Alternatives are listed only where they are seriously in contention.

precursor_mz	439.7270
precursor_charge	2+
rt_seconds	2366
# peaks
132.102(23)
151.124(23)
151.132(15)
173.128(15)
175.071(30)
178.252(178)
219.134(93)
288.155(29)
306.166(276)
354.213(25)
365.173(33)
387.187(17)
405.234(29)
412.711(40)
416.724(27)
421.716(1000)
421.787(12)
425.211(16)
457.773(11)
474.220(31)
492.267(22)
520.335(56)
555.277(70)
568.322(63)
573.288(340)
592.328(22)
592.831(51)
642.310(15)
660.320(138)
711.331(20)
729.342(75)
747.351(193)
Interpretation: SPTTSVSSL - 50%; TSPTSVSSL - 45%; SKEEVSSL - 5%
Measured neutral mass: 877.439 Da
Peaks accounted for, taking the likeliest candidate: 132.10 y1, 219.13 y2, 306.17 y3, 405.23 y4, 492.27 y5, 387.19 b4, 474.22 b5, 573.29 b6, 660.32 b7, 747.35 b8, 288.16 y3-H2O, 555.28 b6-H2O, 642.31 b7-H2O, 729.34 b8-H2O, 175.07 internal SS

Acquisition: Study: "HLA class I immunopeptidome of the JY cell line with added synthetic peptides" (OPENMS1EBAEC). The biological material was derived from Homo sapiens. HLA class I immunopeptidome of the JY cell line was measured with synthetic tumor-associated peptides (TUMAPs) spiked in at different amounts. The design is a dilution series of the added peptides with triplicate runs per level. Sample details: strain: JY cell line. The peptides were measured without protease digestion. Fragmentation by CID.